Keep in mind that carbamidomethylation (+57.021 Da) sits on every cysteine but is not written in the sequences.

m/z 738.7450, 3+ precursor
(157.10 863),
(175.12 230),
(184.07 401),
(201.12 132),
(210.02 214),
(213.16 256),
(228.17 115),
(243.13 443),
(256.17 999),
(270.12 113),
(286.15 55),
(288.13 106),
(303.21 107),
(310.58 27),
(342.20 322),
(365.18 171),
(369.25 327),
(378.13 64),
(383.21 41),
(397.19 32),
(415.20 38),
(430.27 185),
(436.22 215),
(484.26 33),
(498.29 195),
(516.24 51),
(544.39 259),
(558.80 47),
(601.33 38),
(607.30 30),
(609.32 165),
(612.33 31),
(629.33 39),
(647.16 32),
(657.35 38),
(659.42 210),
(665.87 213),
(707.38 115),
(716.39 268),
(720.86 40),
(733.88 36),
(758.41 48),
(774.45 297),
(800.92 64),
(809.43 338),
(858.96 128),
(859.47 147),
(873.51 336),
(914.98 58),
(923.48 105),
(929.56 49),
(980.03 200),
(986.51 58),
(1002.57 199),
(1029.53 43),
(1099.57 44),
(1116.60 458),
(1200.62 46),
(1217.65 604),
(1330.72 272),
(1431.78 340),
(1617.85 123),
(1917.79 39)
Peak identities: y_1 +R = 175.12, y_2 +K = 303.21, y_4 +LK = 544.39, y_5 +D = 659.42, y_6 +D = 774.45, y_7 +V = 873.51, y_8 +E = 1002.57, y_9 +N = 1116.60, y_9++ = 558.80, y_10 +T = 1217.65, y_10++ = 609.32, y_11 +L = 1330.72, y_11++ = 665.87, y_12 +T = 1431.78, y_12++ = 716.39, y_13 +W = 1617.85, y_13++ = 809.43, y_14++ +V = 858.96, y_15++ +E = 923.48, y_16++ +L = 980.03, b_1 +(carb)-L = 157.10, b_2 +V = 256.17, b_3 +L = 369.25, b_4 +E = 498.29, y_9-NH3 = 1099.57, y_10-NH3 = 1200.62, y_11-NH3++ = 657.35, y_12-H2O++ = 707.38, y_13-NH3++ = 800.92, y_15-NH3++ = 914.98, a_2 = 228.17, internal-VL = 213.16, internal-LE = 243.13, internal-WT-H2O = 270.12, internal-VW = 286.15, internal-WT = 288.13, internal-VLE = 342.20, internal-EVWT = 516.24, y_14++ isotope = 859.47
Likeliest peptide: (carb)-LVLEVWTLTNEVDDLKKR
Assignment confidence: 90%
Modifications: carbamylation on the N-terminus | Precursor mass error: +3.4 ppm | Matched intensity: 82% | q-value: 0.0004 | Taxon: Salmo salar | Observed mass: 2213.213 Da | Order not fixed by the main ion series: L15-K16

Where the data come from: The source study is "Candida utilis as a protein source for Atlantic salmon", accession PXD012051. The sample material stems from Salmo salar. Experimental condition: material: blood plasma. Digestion: trypsin. Measured on Q Exactive.